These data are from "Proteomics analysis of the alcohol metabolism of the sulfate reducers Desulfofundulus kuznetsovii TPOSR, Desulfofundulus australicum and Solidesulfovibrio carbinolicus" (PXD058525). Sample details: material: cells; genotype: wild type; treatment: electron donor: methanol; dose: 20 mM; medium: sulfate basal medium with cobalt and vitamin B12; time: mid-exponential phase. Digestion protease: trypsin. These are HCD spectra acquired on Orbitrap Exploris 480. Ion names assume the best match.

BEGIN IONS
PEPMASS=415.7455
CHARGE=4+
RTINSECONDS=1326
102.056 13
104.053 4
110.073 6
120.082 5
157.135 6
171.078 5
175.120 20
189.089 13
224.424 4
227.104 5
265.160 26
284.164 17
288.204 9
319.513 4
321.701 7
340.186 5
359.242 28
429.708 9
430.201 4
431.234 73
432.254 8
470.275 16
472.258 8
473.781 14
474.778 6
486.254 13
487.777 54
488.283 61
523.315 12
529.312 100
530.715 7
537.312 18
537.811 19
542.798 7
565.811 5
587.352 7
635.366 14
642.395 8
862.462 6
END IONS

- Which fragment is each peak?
  175.120 y_1 +R
288.204 y_2 +I
359.242 y_3 +A
488.283 y_4 +E
587.352 y_5 +V
635.366 b_5
431.234 b_7(2+) +PE
487.777 b_8(2+) +I
537.312 b_9(2+) +V
470.275 y_4-H2O
227.104 int. PE
340.186 int. PEI
102.056 imm(E)
110.073 imm(H)
537.811 b_9(2+) M+1

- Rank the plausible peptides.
  VLREHPEIVVEAIR [99%]

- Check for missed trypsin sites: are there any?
  missed=1; after R3.

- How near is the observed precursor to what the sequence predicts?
  m/z (calc) = 415.7440; error = +3.7 ppm.

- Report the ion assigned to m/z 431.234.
  For m/z 431.234, the assignment is b_7(2+): the first 7 residues (VLREHPE), charge 2+.